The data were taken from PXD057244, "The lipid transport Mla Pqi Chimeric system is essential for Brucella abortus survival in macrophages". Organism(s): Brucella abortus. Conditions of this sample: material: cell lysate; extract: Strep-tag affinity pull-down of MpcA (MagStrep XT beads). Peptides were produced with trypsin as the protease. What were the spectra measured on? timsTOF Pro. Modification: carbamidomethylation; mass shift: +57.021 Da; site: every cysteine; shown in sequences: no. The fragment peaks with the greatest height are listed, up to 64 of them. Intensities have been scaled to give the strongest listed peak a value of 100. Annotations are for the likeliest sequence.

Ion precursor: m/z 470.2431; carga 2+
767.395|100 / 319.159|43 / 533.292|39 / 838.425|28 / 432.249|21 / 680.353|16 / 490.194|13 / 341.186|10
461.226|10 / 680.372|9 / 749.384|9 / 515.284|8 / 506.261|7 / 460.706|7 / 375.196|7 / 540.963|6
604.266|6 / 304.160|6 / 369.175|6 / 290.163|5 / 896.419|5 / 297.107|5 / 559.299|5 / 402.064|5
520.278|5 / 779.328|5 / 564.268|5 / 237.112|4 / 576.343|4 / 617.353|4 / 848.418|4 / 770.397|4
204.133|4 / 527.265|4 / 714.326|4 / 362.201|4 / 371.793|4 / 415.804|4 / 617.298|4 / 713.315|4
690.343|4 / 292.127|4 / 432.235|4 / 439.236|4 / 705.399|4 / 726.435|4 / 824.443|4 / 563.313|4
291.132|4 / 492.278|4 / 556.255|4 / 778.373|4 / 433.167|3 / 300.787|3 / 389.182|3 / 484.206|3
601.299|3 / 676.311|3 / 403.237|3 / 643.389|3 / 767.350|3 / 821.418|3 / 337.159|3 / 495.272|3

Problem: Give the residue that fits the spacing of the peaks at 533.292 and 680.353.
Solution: The gap amounts to 147.061; the matching residue is phenylalanine (F) at residue mass 147.068.

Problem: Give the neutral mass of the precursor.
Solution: Neutral mass: 938.472 Da; formula: (m/z − 1.00728) × 2.

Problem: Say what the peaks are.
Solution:
204.133,y2
319.159,y3
432.249,y4
533.292,y5
680.353,y6
767.395,y7
838.425,y8
515.284,y5-H2O
749.384,y7-H2O
375.196,y7-H2O^2
821.418,y8-NH3
389.182,b4-H2O
461.226,prec-H2O^2

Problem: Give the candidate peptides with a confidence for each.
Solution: TASFTLDGK
Confidence: 0.99

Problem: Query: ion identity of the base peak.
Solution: At m/z 767.395 the ion is y7, which denotes the last 7 residues (SFTLDGK), charge 1+.

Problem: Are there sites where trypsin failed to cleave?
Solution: Count: 0.